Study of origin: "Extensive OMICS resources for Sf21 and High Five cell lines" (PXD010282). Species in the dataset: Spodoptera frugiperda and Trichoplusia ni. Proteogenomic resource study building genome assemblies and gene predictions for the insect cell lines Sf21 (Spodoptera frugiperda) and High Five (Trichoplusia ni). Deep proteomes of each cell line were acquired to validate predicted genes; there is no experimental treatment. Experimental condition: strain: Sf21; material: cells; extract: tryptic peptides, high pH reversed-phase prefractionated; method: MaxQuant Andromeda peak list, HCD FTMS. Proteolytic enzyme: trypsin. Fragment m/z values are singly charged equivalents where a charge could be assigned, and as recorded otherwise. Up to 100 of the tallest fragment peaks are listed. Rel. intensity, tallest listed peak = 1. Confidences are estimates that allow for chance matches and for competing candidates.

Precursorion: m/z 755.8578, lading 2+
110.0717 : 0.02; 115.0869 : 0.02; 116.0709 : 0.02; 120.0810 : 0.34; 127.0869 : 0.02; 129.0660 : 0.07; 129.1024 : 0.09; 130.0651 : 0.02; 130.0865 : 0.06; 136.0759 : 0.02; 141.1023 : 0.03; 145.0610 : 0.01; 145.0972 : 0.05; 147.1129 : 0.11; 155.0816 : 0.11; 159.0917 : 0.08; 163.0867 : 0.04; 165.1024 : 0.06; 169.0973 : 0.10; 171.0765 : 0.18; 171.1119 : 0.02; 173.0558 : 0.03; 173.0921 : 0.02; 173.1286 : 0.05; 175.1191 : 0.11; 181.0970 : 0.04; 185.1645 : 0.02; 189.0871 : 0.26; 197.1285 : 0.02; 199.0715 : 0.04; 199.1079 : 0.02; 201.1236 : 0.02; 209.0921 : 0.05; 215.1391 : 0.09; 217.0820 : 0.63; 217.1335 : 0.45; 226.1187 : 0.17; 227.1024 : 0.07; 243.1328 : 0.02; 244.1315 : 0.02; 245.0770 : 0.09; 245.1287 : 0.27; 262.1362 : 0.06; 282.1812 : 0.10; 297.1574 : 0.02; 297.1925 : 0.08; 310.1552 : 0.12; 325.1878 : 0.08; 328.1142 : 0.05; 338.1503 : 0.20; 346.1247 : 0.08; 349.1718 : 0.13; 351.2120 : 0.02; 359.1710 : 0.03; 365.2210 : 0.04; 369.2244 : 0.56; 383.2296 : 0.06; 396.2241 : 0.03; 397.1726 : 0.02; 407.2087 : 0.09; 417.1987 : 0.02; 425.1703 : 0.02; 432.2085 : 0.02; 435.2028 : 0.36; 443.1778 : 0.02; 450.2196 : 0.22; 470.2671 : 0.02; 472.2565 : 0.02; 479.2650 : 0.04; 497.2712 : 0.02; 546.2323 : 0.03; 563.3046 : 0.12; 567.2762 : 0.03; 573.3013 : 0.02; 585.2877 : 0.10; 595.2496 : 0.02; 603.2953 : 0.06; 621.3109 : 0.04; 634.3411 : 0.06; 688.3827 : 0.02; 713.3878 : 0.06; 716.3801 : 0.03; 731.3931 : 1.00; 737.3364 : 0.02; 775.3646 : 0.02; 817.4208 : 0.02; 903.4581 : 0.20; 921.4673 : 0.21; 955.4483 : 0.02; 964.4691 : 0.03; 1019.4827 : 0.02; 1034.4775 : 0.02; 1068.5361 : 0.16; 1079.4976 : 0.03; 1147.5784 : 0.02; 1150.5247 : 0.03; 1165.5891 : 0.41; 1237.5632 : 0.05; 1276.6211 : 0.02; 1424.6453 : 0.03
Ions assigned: y7+ 731.3931; b2+ 217.0820; int. PF-CO 217.1335; y10+ 1165.5891; int. PFW[+3.9949] 435.2028; Imm-F 120.0810; int. PF 245.1287; a2+ 189.0871; y4+ 450.2196; y8+ 921.4673; int. FW[+3.9949] 338.1503; y8-H2O+ 903.4581; y9+ 1068.5361; y3+ 349.1718; y5+ 563.3046; int. FW[+3.9949]-CO 310.1552; y1+ 147.1129; int. PA 169.0973; int. PALTSD 585.2877; int. PAL 282.1812; y1-H2O+ 129.1024; int. LT 215.1391; int. DE 245.0770; b3+ 346.1247; Imm-W 159.0917; int. EP 227.1024; int. PALT 383.2296; y6+ 634.3411; y2+ 262.1362; y1-NH3+ 130.0865; y7-H2O+ 713.3878; int. PFW[+3.9949]PA 603.2953; int. EP-H2O 209.0921; b3-H2O+ 328.1142; b2-H2O+ 199.0715; int. PFW[+3.9949]PAL 716.3801; int. W[+3.9949]PA 359.1710; int. PA-CO 141.1023; int. EP-CO 199.1079; int. LT-H2O 197.1285; y4-H2O+ 432.2085; int. W[+3.9949]PAL 472.2565; b4+ 443.1778; y11-H2O+ 1276.6211; int. LTSD 417.1987; b4-H2O+ 425.1703; y2-H2O+ 244.1315; y10-H2O+ 1147.5784
Putative peptide: TDEPFW[+3.9949]PALTSDK
Est. probability: 90%
PTMs: oxidation to kynurenine on W6 | Formula: C68H99N15O24 | Calculated monoisotopic mass: 1509.6987 Da | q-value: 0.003 | Protein: Uncharacterized protein CG16817 (LOC118262383, A0A9R0CU79) | Protein positions: 87-99 | Precursor neutral mass: 1509.701 Da | Order taken from the database: T1-D2